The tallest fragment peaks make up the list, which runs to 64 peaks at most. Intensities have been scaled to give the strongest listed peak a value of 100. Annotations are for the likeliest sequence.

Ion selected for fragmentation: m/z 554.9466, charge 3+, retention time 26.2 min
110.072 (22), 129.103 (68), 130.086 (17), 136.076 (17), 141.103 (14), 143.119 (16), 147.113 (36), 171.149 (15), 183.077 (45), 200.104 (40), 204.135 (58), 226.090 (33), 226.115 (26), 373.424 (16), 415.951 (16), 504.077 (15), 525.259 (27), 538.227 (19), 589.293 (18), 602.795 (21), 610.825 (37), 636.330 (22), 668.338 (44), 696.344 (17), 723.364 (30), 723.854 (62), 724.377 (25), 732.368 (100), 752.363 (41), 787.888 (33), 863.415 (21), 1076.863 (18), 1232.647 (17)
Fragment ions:
- 732.368: y13²⁺
- 129.103: y1-H2O
- 723.854: y13-NH3²⁺
- 204.135: y2
- 183.077: b2-NH3
- 668.338: y12²⁺
- 752.363: y7
- 200.104: b2
- 610.825: y11²⁺
- 147.113: y1
- 787.888: y14-NH3²⁺
- 723.364: y13-H2O²⁺
- 589.293: y6
- 130.086: y1-NH3
- 136.076: Y immonium
Peptide candidates:
- AQQDAQRLYQAGEGK [almost certain]
PTMs: none | Chemical formula: C69H111N23O25 | Theoretical neutral mass: 1661.8121 Da | Mass error: +3.5 ppm | Bonds covered: 7 of 14 | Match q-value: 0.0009

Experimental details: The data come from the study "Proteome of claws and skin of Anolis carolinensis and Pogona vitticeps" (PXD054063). Species in the dataset: Anolis carolinensis and Pogona vitticeps. The study tests whether genes linked to claws (hair keratin homologs and epidermal differentiation complex genes EDYM1 and EDCCs) are expressed as proteins in lizard claws. Claws or claw-bearing toes and skin of the green anole and bearded dragon were compared by shotgun proteomics. Sample conditions: material: back skin. Digested with trypsin. Mass spectrometer: Orbitrap Exploris 480. Fragmentation method: HCD.